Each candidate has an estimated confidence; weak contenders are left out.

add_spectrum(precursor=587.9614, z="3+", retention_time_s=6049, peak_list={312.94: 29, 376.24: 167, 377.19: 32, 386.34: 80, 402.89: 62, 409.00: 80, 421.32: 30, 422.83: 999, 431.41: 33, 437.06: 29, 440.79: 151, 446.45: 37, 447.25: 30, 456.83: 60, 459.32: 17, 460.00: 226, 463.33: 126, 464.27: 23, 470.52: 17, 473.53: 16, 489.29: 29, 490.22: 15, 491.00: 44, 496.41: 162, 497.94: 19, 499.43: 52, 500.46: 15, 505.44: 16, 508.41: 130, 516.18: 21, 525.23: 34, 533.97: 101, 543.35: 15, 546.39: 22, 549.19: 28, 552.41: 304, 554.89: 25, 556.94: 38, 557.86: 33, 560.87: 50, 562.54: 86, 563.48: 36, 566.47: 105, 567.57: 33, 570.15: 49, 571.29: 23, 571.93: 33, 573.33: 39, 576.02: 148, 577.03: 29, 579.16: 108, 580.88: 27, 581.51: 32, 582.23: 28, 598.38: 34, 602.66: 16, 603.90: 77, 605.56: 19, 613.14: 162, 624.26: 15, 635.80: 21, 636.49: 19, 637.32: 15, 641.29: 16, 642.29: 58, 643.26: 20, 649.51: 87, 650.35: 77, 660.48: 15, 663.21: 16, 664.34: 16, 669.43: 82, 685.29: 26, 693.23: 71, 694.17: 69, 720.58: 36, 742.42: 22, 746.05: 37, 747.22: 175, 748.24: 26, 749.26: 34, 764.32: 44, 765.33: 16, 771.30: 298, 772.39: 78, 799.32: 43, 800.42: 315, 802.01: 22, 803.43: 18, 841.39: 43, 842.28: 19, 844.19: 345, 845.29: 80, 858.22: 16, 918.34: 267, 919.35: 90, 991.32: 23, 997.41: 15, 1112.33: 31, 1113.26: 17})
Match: (tmt)-DPTVEFPPDLC(cam)SR
Probability: 99%
Mods: a TMT 6/10/11-plex tag on the N-terminus and carbamidomethylation on C11
Elemental formula: C74[13C]4H121N18[15N]O25S
Theoretical neutral mass: 1760.8606 Da
Mass error: +1.0 ppm
Taxon: Homo sapiens
Ion assignments: {"747.22": "y6", "844.19": "y7", "422.83": "y7 2+", "991.32": "y8", "496.41": "y8 2+", "642.29": "b4", "771.30": "b5", "386.34": "b5 2+", "918.34": "b6", "460.00": "b6 2+", "508.41": "b7 2+", "1112.33": "b8", "643.26": "b4 M+1", "748.24": "y6 M+1", "772.39": "b5 M+1", "845.29": "y7 M+1", "919.35": "b6 M+1", "1113.26": "b8 M+1"}

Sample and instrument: organism=Homo sapiens. Sample conditions: run type: fraction series; material: hiPSC-derived pancreatic endocrine cells and adult pancreatic islets (mixed in TMT pool); extract: basic pH reversed-phase peptide fraction. Digestion of the proteins employed trypsin. Peptides were fragmented with CID and the spectra were recorded on Orbitrap Fusion. Fragment m/z values are accurate only to about 0.5.